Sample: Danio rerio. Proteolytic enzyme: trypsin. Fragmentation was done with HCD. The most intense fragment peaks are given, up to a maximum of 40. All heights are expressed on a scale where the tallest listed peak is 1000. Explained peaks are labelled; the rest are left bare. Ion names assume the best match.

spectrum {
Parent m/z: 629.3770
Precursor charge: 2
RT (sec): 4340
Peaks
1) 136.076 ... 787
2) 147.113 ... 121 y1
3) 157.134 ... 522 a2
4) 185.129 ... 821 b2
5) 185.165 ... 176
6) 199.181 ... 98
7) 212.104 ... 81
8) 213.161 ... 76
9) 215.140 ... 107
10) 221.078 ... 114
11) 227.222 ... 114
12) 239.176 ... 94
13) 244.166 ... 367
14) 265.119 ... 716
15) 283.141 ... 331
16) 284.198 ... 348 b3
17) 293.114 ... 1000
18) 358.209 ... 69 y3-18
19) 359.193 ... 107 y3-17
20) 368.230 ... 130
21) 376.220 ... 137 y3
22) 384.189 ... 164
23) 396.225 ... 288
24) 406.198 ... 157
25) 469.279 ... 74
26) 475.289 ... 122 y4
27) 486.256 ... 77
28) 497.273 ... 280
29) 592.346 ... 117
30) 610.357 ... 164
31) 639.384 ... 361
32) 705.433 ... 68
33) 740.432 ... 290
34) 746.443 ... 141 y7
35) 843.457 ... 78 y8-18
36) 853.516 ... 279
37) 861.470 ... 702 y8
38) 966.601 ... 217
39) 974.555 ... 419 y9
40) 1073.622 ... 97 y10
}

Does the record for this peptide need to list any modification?
Yes; deamidation on N5.

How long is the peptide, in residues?
12 residues in total.

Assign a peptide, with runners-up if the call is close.
- ALVLN[Deamidated]GTLVQTK (0.99)

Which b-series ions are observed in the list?
b2 and b3.

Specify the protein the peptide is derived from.
Histone H1 (si:dkey-261m9.12, E7F5A4), residues 75 to 86.

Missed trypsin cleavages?
No missed cleavages.